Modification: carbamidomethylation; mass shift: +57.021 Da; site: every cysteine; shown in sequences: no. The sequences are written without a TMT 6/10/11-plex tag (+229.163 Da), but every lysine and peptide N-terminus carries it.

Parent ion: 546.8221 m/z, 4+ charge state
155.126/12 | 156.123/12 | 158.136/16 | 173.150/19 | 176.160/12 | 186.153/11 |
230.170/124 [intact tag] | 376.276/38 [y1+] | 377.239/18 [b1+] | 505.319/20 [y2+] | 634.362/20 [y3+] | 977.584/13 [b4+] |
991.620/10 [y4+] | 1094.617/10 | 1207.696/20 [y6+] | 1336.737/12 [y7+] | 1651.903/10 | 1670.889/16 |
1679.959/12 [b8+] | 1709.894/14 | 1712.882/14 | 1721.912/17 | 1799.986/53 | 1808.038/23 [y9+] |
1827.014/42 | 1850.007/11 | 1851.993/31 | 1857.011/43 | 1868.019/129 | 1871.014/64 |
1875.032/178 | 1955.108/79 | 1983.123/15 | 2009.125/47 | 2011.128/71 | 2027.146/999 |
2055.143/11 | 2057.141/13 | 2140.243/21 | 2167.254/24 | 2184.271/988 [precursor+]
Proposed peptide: FNKEDTKEEK
Est. probability: 0.90
Theoretical neutral mass: 2183.2609 Da
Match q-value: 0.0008
Organism: Homo sapiens

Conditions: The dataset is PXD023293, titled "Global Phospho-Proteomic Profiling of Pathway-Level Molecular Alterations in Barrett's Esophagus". Source organism: Homo sapiens. Experimental condition: material: esophageal biopsy; multiplexed: Barrett's esophagus, paired adjacent normal and non-Barrett's control biopsies. Protein cleavage by trypsin. Instrument: Q Exactive HF-X. Peaks come from MaxQuant's processed lists, in which most multiply charged fragments are given as 1+.